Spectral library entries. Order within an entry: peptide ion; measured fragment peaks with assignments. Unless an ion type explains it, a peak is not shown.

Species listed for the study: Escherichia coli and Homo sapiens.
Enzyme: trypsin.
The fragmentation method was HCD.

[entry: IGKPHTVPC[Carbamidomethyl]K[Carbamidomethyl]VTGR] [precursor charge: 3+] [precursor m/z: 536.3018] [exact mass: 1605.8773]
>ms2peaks
(110.072 m/z, 84) = immonium H;
(112.088 m/z, 19) = immonium R-NH3;
(129.113 m/z, 10) = immonium R;
(141.102 m/z, 32) = b3-H2O++;
(143.118 m/z, 9) = a2;
(157.108 m/z, 11) = y1-H2O;
(158.092 m/z, 27) = y1-NH3;
(175.119 m/z, 62) = y1;
(232.141 m/z, 11) = y2;
(318.156 m/z, 15) = int. PHT-H2O;
(333.189 m/z, 24) = y3;
(336.167 m/z, 12) = int. PHT;
(432.257 m/z, 33) = y4;
(437.733 m/z, 53) = y7++;
(542.273 m/z, 9) = int. VPC[Carbamidomethyl]K[Carbamidomethyl];
(597.315 m/z, 13) = y10-H2O++;
(617.369 m/z, 24) = y5;
(634.370 m/z, 11) = b6;
(645.841 m/z, 11) = y11-H2O++;
(654.841 m/z, 24) = y11++;
(777.403 m/z, 17) = y6;
(857.431 m/z, 10) = y7-NH3;
(874.458 m/z, 100) = y7;
(973.515 m/z, 22) = y8;
(1074.577 m/z, 33) = y9
Estimated confidence: fairly confident, 90%

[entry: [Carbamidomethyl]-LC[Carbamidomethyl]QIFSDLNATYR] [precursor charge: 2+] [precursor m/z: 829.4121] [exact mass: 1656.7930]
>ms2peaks
(101.072 m/z, 18) = immonium Q;
(112.087 m/z, 6) = immonium R-NH3;
(120.081 m/z, 49) = immonium F;
(133.043 m/z, 13) = immonium C(cam);
(136.076 m/z, 42) = immonium Y;
(143.118 m/z, 100) = a1;
(175.119 m/z, 20) = y1;
(228.134 m/z, 10) = int. LN;
(289.096 m/z, 19) = int. C[Carbamidomethyl]Q;
(303.148 m/z, 15) = a2;
(321.160 m/z, 16) = y2-NH3;
(331.145 m/z, 22) = b2;
(338.182 m/z, 7) = y2;
(439.232 m/z, 6) = y3;
(459.204 m/z, 31) = b3;
(572.283 m/z, 10) = b4;
(624.313 m/z, 7) = y5;
(737.395 m/z, 26) = y6;
(852.413 m/z, 7) = y7;
(939.457 m/z, 30) = y8;
(1086.522 m/z, 59) = y9;
(1199.612 m/z, 28) = y10;
(1327.674 m/z, 15) = y11
Estimated confidence: fairly confident, 85%